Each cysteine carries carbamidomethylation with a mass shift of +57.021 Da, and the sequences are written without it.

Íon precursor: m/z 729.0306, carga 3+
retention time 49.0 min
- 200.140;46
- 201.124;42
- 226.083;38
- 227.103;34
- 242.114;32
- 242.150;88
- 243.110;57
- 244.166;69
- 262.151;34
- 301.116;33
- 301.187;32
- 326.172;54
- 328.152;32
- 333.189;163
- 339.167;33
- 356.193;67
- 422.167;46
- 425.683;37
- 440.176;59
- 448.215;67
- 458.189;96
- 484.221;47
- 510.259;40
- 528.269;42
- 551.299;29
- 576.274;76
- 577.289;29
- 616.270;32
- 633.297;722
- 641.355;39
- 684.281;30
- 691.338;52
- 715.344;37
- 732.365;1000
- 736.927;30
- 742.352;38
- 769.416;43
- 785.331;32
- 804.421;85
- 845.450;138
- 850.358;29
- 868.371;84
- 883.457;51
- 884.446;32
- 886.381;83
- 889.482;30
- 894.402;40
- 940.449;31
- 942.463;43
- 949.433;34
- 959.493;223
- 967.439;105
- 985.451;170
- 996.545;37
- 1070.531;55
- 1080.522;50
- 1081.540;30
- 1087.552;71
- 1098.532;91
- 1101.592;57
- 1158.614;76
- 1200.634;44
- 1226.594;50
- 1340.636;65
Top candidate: GPSSEPETTVLQNIVGQDASR
Match probability: 99%
Modifications: none | Monoisotopic mass: 2184.0659 Da | Backbone bonds with an ion: 15 of 20 | From protein: Carboxypeptidase B-like (LOC113513300, A0A6J3BX79) | Residues the ladder does not order: G1-S3, S4-E5, P6-E7, S20-R21
Ions assigned:
201.124,internal-TV
227.103,internal-EP
242.114,b3
242.150,internal-LQ
243.110,internal-QN
262.151,y2
301.116,internal-GQD
328.152,internal-PET
333.189,y3
356.193,internal-LQN
440.176,b5-H2O
448.215,y4
458.189,b5
528.269,internal-PETTV
576.274,y5
616.270,y6-NH3
633.297,y6
641.355,y12-H2O++
684.281,b7
715.344,y7-NH3
732.365,y7
785.331,b8
845.450,y8
868.371,b9-H2O
886.381,b9
942.463,y9-NH3
959.493,y9
967.439,b10-H2O
985.451,b10
1070.531,y10-NH3
1080.522,b11-H2O
1087.552,y10
1098.532,b11
1200.634,y11
1226.594,b12
1340.636,b13

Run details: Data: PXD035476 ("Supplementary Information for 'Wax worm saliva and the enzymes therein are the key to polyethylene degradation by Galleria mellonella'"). Material from Galleria mellonella was analysed. The study asks whether wax worm (Galleria mellonella larva) saliva and its enzymes oxidize and depolymerize polyethylene. Saliva proteins were profiled by shotgun proteomics, and fractions from size exclusion and ion exchange chromatography were analysed to narrow down candidate oxidases. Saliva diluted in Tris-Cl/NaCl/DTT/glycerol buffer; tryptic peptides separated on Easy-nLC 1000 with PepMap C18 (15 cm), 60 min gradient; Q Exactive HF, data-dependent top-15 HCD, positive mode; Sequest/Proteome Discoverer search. Experimental condition: material: saliva; time: larva; medium: beeswax. The protein sample was treated with trypsin for digestion. Acquisition instrument: Q Exactive HF.